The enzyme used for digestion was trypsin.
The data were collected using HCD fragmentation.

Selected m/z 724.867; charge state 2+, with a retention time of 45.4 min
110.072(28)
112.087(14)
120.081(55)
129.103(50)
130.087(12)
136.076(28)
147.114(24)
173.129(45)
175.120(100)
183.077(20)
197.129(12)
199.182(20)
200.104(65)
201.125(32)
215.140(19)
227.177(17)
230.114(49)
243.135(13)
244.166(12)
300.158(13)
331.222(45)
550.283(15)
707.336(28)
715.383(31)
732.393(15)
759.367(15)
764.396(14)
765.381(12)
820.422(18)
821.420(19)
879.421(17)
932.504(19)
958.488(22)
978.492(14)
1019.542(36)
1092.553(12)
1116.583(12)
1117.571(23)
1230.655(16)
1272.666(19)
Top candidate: GGESVSSISIDELR (prob. 0.90)
PTMs: none; Intensity explained: 18%; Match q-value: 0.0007; Precursor neutral mass: 1447.719 Da; Stretches of unproven order: G1-V5, S7-I8, S9-L13
Peaks accounted for:
110.072(28) n/a
112.087(14) Imm-R-NH3
120.081(55) n/a
129.103(50) n/a
130.087(12) n/a
136.076(28) n/a
147.114(24) n/a
173.129(45) n/a
175.120(100) y(1)
183.077(20) n/a
197.129(12) n/a
199.182(20) n/a
200.104(65) n/a
201.125(32) n/a
215.140(19) n/a
227.177(17) n/a
230.114(49) n/a
243.135(13) n/a
244.166(12) n/a
300.158(13) n/a
331.222(45) n/a
550.283(15) n/a
707.336(28) n/a
715.383(31) n/a
732.393(15) y(6)
759.367(15) n/a
764.396(14) n/a
765.381(12) n/a
820.422(18) n/a
821.420(19) n/a
879.421(17) n/a
932.504(19) y(8)
958.488(22) n/a
978.492(14) n/a
1019.542(36) y(9)
1092.553(12) n/a
1116.583(12) n/a
1117.571(23) n/a
1230.655(16) n/a
1272.666(19) n/a